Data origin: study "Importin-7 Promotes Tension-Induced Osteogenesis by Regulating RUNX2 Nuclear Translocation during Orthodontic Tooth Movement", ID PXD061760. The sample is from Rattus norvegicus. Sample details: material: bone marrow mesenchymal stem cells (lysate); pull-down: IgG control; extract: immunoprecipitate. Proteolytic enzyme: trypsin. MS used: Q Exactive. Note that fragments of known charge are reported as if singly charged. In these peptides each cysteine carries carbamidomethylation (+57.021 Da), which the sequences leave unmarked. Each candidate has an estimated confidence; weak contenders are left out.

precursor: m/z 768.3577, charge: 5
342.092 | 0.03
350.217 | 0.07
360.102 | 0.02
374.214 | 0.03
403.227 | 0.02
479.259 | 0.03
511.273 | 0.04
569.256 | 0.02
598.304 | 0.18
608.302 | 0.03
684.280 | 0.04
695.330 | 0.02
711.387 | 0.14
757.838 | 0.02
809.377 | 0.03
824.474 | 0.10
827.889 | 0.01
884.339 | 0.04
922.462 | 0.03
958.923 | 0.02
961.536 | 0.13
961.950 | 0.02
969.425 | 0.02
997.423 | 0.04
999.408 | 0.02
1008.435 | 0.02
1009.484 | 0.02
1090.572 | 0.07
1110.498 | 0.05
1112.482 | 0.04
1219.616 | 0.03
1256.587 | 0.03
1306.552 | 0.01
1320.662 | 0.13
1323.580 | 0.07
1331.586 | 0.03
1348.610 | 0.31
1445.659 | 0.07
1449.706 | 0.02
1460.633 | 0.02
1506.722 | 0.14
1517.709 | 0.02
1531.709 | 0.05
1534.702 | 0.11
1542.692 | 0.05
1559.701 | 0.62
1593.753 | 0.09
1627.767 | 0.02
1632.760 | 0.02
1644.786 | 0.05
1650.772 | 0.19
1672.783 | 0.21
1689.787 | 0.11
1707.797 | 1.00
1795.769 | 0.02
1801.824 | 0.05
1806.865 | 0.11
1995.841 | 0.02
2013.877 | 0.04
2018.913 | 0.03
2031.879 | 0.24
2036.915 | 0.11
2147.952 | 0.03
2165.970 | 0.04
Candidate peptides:
1. VHLEESNLSHSDPNIEDDVGGSGETEEHLISHQAR (0.99)
Molecular formula: C158H245N49O63; Theoretical neutral mass: 3836.7474 Da; Mass error: +1.2 ppm; Bond coverage: 28 of 34; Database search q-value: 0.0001; Taxon: Rattus norvegicus; Measured neutral mass: 3836.752 Da
Assignments:
342.092 | 0.03 "int(EDD-H2O)"
350.217 | 0.07 "b3"
360.102 | 0.02 "int(EDD)"
374.214 | 0.03 "y3"
403.227 | 0.02 "unknown"
479.259 | 0.03 "b4"
511.273 | 0.04 "y4"
569.256 | 0.02 "int(PNIED)"
598.304 | 0.18 "y5"
608.302 | 0.03 "b5"
684.280 | 0.04 "int(PNIEDD)"
695.330 | 0.02 "b6"
711.387 | 0.14 "y6"
757.838 | 0.02 "unknown"
809.377 | 0.03 "b7"
824.474 | 0.10 "y7"
827.889 | 0.01 "b15-H2O^2+"
884.339 | 0.04 "unknown"
922.462 | 0.03 "b8"
958.923 | 0.02 "b17^2+"
961.536 | 0.13 "y8"
961.950 | 0.02 "unknown"
969.425 | 0.02 "unknown"
997.423 | 0.04 "unknown"
999.408 | 0.02 "unknown"
1008.435 | 0.02 "unknown"
1009.484 | 0.02 "b9"
1090.572 | 0.07 "y9"
1110.498 | 0.05 "unknown"
1112.482 | 0.04 "unknown"
1219.616 | 0.03 "y10"
1256.587 | 0.03 "unknown"
1306.552 | 0.01 "unknown"
1320.662 | 0.13 "y11"
1323.580 | 0.07 "unknown"
1331.586 | 0.03 "b12-NH3"
1348.610 | 0.31 "b12"
1445.659 | 0.07 "b13"
1449.706 | 0.02 "y12"
1460.633 | 0.02 "unknown"
1506.722 | 0.14 "y13"
1517.709 | 0.02 "unknown"
1531.709 | 0.05 "a14"
1534.702 | 0.11 "unknown"
1542.692 | 0.05 "b14-NH3"
1559.701 | 0.62 "b14"
1593.753 | 0.09 "y14"
1627.767 | 0.02 "unknown"
1632.760 | 0.02 "y15-H2O"
1644.786 | 0.05 "a15"
1650.772 | 0.19 "y15"
1672.783 | 0.21 "b15"
1689.787 | 0.11 "y16-H2O"
1707.797 | 1.00 "y16"
1795.769 | 0.02 "unknown"
1801.824 | 0.05 "b16"
1806.865 | 0.11 "y17"
1995.841 | 0.02 "unknown"
2013.877 | 0.04 "b18-H2O"
2018.913 | 0.03 "y19-H2O"
2031.879 | 0.24 "b18"
2036.915 | 0.11 "y19"
2147.952 | 0.03 "y20-H2O"
2165.970 | 0.04 "y20"